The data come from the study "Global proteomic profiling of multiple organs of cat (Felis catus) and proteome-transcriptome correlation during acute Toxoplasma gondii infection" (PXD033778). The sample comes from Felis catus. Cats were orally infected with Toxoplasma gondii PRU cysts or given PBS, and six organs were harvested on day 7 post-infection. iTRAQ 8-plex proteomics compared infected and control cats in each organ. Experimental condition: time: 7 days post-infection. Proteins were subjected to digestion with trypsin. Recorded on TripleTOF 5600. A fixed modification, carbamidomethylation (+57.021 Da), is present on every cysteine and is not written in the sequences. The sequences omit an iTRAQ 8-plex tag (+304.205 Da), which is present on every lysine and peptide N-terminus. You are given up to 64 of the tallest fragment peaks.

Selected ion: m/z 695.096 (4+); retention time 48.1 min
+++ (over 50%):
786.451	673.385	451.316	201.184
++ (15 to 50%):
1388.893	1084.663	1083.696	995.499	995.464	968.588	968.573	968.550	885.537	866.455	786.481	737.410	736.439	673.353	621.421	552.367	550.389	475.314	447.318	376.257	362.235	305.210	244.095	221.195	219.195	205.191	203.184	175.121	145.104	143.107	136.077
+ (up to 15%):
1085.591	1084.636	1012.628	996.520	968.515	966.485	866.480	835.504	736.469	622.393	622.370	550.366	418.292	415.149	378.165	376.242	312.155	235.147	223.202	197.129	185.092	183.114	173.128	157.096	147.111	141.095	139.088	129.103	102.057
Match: GLFDEEMNEILTDPSDDTK [fairly high]
Mods: only the fixed ones; Elemental formula: C105[13C]14H189N27[15N]2O44S; Explained intensity: 25%; Protein's organism: Felis catus; Neutral mass: 2776.355 Da; Order not fixed by the main ion series: M7-D17
Ions assigned:
305.210 → intact tag
362.235 → b1
415.149 → int DPSD
447.318 → a2
451.316 → y1
475.314 → b2
552.367 → y2
622.393 → b3
737.410 → b4
866.455 → b5
995.499 → b6